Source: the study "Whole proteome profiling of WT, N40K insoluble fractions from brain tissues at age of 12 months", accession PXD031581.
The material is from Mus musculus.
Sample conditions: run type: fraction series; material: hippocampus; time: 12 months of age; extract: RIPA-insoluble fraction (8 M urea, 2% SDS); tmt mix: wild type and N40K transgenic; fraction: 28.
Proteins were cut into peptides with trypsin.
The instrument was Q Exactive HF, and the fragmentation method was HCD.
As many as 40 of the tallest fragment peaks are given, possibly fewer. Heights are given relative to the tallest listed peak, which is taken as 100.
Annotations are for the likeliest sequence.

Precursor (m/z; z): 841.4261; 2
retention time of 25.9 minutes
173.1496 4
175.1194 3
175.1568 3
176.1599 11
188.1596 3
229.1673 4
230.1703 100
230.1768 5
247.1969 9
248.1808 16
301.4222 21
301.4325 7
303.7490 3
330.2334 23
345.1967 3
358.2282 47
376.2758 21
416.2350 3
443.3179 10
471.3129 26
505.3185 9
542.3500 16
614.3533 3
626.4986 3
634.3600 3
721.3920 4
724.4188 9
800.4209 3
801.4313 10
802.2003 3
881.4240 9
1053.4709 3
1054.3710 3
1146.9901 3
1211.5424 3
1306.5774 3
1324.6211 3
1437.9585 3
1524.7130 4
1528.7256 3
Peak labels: {"y1 +K(tmt)": 376.2758, "y2 +E": 505.3185, "y3 +E": 634.3600, "y4 +S": 721.3920, "y5 +C(cam)": 881.4240, "y7 +GN(deam)": 1053.4709, "y9 +AS": 1211.5424, "y10 +L": 1324.6211, "b1 +(tmt)-Q": 358.2282, "b2 +L": 471.3129, "b3 +A": 542.3500, "b6 +SGN(deam)": 801.4313, "b10": 1306.5774, "a1": 330.2334, "a2": 443.3179, "whole tag": 230.1703}
Candidates: {"(tmt)-QLASGN(deam)C(cam)SEEK(tmt)": "98%"}
Molecular formula: C63[13C]8H118N16[15N]2O26S | Calculated mass: 1680.8394 Da | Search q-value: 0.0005 | Protein: RING finger protein 214 (Rnf214, Q8BFU3)